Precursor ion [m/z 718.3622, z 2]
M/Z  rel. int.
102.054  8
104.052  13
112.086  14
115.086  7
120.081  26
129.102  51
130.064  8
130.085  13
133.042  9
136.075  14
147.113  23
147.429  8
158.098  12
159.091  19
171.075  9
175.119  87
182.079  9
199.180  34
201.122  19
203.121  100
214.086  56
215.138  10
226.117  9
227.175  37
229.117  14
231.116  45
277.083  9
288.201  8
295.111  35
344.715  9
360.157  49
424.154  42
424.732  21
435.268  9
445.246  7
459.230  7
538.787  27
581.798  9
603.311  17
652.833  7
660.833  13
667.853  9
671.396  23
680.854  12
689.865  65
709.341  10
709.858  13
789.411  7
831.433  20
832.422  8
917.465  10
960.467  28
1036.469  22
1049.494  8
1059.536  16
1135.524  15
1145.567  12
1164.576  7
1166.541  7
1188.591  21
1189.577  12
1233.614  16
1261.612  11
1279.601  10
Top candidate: MVEVEC(+57.02)PRFLR
Chance of being right: 0.99
Modified residues: carbamidomethylation on C6 | Molecular formula: C62H102N18O17S2 | Monoisotopic mass: 1434.7112 Da | Precursor error: -0.9 ppm | Neutral mass: 1434.710 Da
Peaks accounted for: [(203.121, "a_2"), (175.119, "y_1"), (360.157, "b_3"), (231.116, "b_2"), (960.467, "y_7-NH3"), (538.787, "y_8 2+"), (120.081, "immonium F"), (671.396, "y_5-NH3"), (1188.591, "y_9-NH3"), (424.732, "y_6 2+"), (831.433, "y_6-NH3"), (201.122, "internal VE-CO"), (603.311, "y_9 2+"), (1059.536, "y_8-NH3"), (1233.614, "a_10"), (229.117, "internal VE"), (112.086, "immonium R-NH3"), (709.858, "prec-NH3 2+"), (104.052, "immonium M"), (1261.612, "b_10"), (344.715, "y_5 2+"), (133.042, "immonium C(cam)"), (435.268, "y_3"), (102.054, "immonium E"), (288.201, "y_2"), (459.230, "b_4"), (652.833, "y_10 2+")]

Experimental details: Sample details: run type: standard. The experiment used HCD for fragmentation. These are synthetic peptides, not a digest.